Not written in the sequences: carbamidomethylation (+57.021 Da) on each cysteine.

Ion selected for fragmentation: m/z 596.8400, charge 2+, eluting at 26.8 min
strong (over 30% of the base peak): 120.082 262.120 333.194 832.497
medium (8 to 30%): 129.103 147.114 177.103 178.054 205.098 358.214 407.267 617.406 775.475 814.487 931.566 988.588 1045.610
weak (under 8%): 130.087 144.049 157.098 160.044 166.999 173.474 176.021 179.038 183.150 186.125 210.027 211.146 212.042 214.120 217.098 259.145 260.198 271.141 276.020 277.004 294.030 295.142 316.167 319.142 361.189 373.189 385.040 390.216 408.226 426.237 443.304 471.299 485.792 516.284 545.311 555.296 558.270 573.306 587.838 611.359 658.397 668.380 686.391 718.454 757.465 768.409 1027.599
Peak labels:
ion	m/z
y1	147.114
y2	260.198
y3	407.267
y5	617.406
y6	718.454
y7	775.475
y8	832.497
y9	931.566
y10	988.588
y11	1045.610
b2	205.098
b3	262.120
b4	361.189
y1-H2O	129.103
y1-NH3	130.087
y7-H2O	757.465
y8-H2O	814.487
y10-H2O++	485.792
y11-H2O	1027.599
b7-H2O	558.270
b9-H2O	768.409
a2	177.103
a4	333.194
precursor-H2O++	587.838
internal GV	157.098
internal PI-CO	183.150
internal PI	211.146
internal GGV	214.120
internal GGVG	271.141
internal PIF	358.214
internal PIFI	471.299
Imm-F	120.082
Best hit: FGGVGGTPIFIK, probability 0.99
Modified residues: none | Monoisotopic mass: 1191.6652 Da | Organism: Kuenenia stuttgartiensis | Measured neutral mass: 1191.665 Da | Peptide ends: one end was not made by the enzyme | Residues whose order the peaks leave open: P8-I9

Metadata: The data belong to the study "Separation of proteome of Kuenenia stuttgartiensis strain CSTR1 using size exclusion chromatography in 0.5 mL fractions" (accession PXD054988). The sample analysed here came from Candidatus Kuenenia stuttgartensis. Recorded for this sample: run type: fraction series; strain: CSTR1; material: cell extract; extract: size exclusion fraction F17 (0.5 mL); fraction: F17. The peptides result from digestion with trypsin. The peptide ions were fragmented by HCD; the mass spectrometer was Orbitrap Fusion.